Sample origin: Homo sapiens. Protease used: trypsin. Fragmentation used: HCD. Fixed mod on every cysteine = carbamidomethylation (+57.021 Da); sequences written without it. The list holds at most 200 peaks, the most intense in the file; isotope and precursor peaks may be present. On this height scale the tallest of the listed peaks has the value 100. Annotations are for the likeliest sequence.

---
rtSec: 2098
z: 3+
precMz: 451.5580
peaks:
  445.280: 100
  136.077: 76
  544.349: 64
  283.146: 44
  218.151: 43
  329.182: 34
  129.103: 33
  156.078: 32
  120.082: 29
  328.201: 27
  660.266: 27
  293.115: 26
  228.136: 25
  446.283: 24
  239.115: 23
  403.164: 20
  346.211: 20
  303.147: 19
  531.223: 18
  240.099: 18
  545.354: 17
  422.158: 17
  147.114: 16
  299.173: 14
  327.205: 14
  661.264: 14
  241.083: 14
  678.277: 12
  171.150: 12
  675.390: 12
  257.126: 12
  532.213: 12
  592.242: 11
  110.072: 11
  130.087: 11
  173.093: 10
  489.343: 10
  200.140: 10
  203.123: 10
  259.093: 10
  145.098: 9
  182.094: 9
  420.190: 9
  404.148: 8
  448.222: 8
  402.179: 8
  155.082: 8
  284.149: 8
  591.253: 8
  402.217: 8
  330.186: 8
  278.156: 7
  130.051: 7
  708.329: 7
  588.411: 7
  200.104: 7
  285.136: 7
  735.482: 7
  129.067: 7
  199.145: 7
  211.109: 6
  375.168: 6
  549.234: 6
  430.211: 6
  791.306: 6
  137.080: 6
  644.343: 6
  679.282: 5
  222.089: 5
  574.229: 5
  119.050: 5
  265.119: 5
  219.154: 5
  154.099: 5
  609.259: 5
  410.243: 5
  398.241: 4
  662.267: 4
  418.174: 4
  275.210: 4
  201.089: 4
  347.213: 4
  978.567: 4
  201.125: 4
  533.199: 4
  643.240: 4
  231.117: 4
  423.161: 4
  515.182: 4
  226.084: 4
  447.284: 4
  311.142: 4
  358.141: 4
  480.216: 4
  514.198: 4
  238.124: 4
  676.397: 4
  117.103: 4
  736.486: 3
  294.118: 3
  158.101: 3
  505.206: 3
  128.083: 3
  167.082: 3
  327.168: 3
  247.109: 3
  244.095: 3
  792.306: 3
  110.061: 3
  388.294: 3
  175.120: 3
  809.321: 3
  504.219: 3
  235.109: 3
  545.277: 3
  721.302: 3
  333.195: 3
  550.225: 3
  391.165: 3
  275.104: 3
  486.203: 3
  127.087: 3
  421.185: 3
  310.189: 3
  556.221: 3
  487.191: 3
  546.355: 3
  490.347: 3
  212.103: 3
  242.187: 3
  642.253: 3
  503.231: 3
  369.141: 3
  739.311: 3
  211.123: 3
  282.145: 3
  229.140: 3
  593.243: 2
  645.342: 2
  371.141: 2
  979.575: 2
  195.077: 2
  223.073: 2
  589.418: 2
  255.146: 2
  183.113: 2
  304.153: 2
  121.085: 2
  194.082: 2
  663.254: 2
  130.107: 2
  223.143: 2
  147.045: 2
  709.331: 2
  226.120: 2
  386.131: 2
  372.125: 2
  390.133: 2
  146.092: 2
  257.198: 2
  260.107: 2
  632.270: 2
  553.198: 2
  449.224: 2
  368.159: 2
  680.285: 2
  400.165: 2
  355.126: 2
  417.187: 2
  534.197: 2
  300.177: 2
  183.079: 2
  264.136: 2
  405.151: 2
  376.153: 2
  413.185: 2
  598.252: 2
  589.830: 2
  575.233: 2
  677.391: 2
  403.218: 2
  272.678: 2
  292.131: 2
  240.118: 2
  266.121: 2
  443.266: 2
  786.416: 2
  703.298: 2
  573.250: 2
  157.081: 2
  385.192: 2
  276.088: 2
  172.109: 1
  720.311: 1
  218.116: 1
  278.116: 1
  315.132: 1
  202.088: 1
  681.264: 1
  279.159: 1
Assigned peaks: 147.114 -> y1+ +K | 218.151 -> y2+ +A | 346.211 -> y3+ +Q | 445.280 -> y4+ +V | 223.143 -> y4++ | 544.349 -> y5+ +V | 272.678 -> y5++ | 675.390 -> y6+ +M | 257.126 -> b2+ +QQ | 420.190 -> b3+ +Y | 549.234 -> b4+ +E | 678.277 -> b5+ +E | 809.321 -> b6+ +M | 129.103 -> y1-H2O+ | 130.087 -> y1-NH3+ | 200.140 -> y2-H2O+ | 201.125 -> y2-NH3+ | 328.201 -> y3-H2O+ | 329.182 -> y3-NH3+ | 786.416 -> y7-H2O+ | 239.115 -> b2-H2O+ | 240.099 -> b2-NH3+ | 402.179 -> b3-H2O+ | 403.164 -> b3-NH3+ | 531.223 -> b4-H2O+ | 532.213 -> b4-NH3+ | 660.266 -> b5-H2O+ | 791.306 -> b6-H2O+ | 171.150 -> int. VV-CO | 172.109 -> int. QA-CO | 199.145 -> int. VV | 200.104 -> int. QA | 203.123 -> int. MV-CO | 228.136 -> int. VQ | 231.117 -> int. MV | 241.083 -> int. EE-H2O | 259.093 -> int. EE | 264.136 -> int. QY-CO | 265.119 -> int. YE-CO | 275.104 -> int. YE-H2O | 292.131 -> int. QY | 293.115 -> int. YE | 299.173 -> int. VQA | 327.205 -> int. VVQ | 330.186 -> int. MVV | 372.125 -> int. EEM-H2O | 390.133 -> int. EEM | 398.241 -> int. VVQA | 404.148 -> int. YEE-H2O | 422.158 -> int. YEE | 553.198 -> int. YEEM | 136.077 -> immonium Y | 130.107 -> y1-H2O+ iso1 | 137.080 -> immonium Y iso1 | 219.154 -> y2+ iso1 | 229.140 -> int. VQ iso1 | 240.118 -> b2-H2O+ iso1 | 266.121 -> int. YE-CO iso1 | 294.118 -> int. YE iso1 | 300.177 -> int. VQA iso1 | 347.213 -> y3+ iso1 | 405.151 -> int. YEE-H2O iso1 | 423.161 -> int. YEE iso1 | 446.283 -> y4+ iso1 | 447.284 -> y4+ iso2 | 545.354 -> y5+ iso1 | 546.355 -> y5+ iso2 | 661.264 -> b5-H2O+ iso1 | 662.267 -> b5-H2O+ iso2 | 676.397 -> y6+ iso1 | 679.282 -> b5+ iso1 | 680.285 -> b5+ iso2 | 792.306 -> b6-H2O+ iso1
Possible peptides:
* QQYEEMVVQAK, probability 99%
Elemental formula: C58H93N15O20S; Calculated monoisotopic mass: 1351.6442 Da; Backbone bonds with an ion: 9 of 10; Protein match: TBC1 domain family member 14 (TBC1D14, Q9P2M4); Position in protein: 336-346; Organism: Homo sapiens